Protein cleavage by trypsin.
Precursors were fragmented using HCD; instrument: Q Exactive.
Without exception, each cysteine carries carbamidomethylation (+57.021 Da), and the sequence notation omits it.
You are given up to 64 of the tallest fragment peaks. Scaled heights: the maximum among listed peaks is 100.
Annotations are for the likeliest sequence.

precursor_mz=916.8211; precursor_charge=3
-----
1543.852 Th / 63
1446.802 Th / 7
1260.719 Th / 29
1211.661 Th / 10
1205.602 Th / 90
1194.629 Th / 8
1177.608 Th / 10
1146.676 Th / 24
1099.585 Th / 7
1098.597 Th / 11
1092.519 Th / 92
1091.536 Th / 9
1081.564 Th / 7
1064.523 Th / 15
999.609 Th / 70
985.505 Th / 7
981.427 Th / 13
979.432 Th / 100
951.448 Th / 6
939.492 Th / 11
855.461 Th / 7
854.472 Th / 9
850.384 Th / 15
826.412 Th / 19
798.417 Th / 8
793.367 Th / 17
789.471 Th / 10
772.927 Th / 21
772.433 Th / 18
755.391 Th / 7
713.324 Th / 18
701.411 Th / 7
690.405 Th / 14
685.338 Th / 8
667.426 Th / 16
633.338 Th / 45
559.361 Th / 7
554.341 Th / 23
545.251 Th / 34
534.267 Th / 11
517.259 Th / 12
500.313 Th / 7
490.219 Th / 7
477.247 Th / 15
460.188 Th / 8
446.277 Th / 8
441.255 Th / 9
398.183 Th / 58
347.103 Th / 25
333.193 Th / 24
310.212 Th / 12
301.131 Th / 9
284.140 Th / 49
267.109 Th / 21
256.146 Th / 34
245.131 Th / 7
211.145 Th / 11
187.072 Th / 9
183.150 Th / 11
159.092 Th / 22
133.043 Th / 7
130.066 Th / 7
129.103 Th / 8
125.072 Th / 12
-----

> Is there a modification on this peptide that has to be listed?
Yes. To report: deamidation on Q9.

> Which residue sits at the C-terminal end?
Lysine [K].

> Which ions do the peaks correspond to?
* 333.193 = y2
* 446.277 = y3
* 559.361 = y4
* 690.405 = y5
* 789.471 = y6
* 999.609 = y8
* 500.313 = y8²⁺
* 1146.676 = y9
* 1260.719 = y10
* 1446.802 = y11
* 1543.852 = y12
* 772.433 = y12²⁺
* 267.109 = b2
* 477.247 = b4
* 534.267 = b5
* 633.338 = b6
* 793.367 = b7
* 850.384 = b8
* 979.432 = b9
* 490.219 = b9²⁺
* 1092.519 = b10
* 1205.602 = b11
* 129.103 = y1-H2O
* 1099.585 = y18-NH3²⁺
* 1064.523 = a10
* 1177.608 = a11
* 183.150 = int PI-CO
* 187.072 = int GQ[+0.9840]
* 211.145 = int PI
* 245.131 = int FP
* 256.146 = int PW-CO
* 284.140 = int PW
* 301.131 = int WN
* 310.212 = int PLV
* 347.103 = int CGQ[+0.9840]
* 398.183 = int PWN
* 441.255 = int PLVM
* 460.188 = int CGQ[+0.9840]I
* 545.251 = int PWNF
* 554.341 = int PLVML
* 667.426 = int PLVMLI
* 755.391 = int PWNFPL
* 133.043 = imm. C(cam)
* 159.092 = imm. W

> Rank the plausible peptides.
HEPIGVCGQ[+0.9840]IIPWNFPLVMLIWK 0.99

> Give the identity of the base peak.
The signal at m/z 979.432 is annotated b9: the first 9 residues (HEPIGVCGQ), charge 1+.

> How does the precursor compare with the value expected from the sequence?
Error +3.0 ppm vs. calculated m/z 916.8183.